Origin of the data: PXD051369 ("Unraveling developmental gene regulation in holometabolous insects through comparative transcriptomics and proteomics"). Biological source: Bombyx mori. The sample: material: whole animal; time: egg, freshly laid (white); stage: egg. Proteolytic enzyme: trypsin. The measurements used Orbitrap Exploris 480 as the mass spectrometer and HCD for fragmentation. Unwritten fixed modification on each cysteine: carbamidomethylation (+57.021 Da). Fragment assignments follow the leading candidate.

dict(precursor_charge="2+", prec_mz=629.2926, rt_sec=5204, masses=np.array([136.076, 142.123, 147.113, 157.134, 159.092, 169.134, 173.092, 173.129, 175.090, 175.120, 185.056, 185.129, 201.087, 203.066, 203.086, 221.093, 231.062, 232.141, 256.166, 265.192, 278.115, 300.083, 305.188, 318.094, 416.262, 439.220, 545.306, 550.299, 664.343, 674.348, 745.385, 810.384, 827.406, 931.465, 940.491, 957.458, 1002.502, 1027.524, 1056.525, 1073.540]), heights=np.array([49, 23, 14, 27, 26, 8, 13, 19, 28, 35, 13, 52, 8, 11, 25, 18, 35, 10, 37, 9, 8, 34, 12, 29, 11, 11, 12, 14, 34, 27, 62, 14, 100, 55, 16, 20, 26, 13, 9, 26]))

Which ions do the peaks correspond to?
y6 = 827.406, immonium Y = 136.076, y1 = 175.120, b2 = 231.062, b3-H2O = 300.083, y5 = 664.343, b3 = 318.094, y7 = 940.491, y6-NH3 = 810.384, y4 = 550.299, y8 = 1027.524, a2 = 203.066

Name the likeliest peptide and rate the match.
DDSIYNFVER (99%)
Apparently also in the isolation window: LAAAWAEEALGR/2 at m/z 629.33, with b2 = 185.129, y2 = 232.141, b3 = 256.166, y4 = 416.262, y5 = 545.306, y6 = 674.348, y7 = 745.385, y8 = 931.465, y9 = 1002.502, y10 = 1073.540